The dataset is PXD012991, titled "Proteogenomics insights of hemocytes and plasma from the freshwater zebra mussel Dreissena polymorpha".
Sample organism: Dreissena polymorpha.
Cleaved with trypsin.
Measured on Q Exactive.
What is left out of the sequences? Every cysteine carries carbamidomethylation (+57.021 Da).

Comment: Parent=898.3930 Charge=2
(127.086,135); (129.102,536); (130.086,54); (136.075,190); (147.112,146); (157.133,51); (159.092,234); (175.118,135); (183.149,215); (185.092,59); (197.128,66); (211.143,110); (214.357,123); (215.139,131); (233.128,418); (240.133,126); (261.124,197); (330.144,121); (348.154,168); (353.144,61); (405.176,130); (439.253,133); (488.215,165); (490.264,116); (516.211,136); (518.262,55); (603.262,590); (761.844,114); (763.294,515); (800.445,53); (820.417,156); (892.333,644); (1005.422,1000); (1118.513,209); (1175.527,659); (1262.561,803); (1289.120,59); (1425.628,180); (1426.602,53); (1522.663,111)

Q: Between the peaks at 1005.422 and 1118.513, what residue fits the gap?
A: Gap of 113.091 observed, consistent with residue mass 113.084 for leucine or isoleucine (L/I).

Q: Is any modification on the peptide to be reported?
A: No, none to report.

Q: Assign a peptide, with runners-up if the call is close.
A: EGSPYSGILECPCNGR
Chance of being right: 99%

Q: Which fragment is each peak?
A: 175.118 [y1] | 603.262 [y5] | 763.294 [y6] | 892.333 [y7] | 1005.422 [y8] | 1118.513 [y9] | 1175.527 [y10] | 1262.561 [y11] | 1425.628 [y12] | 1522.663 [y13] | 761.844 [y13++] | 353.144 [b4-H2O] | 516.211 [b5-H2O] | 185.092 [int. SP] | 233.128 [int. PY-CO] | 261.124 [int. PY] | 330.144 [int. SPY-H2O] | 348.154 [int. SPY] | 405.176 [int. GSPY] | 518.262 [int. PYSGI] | 136.075 [imm Y]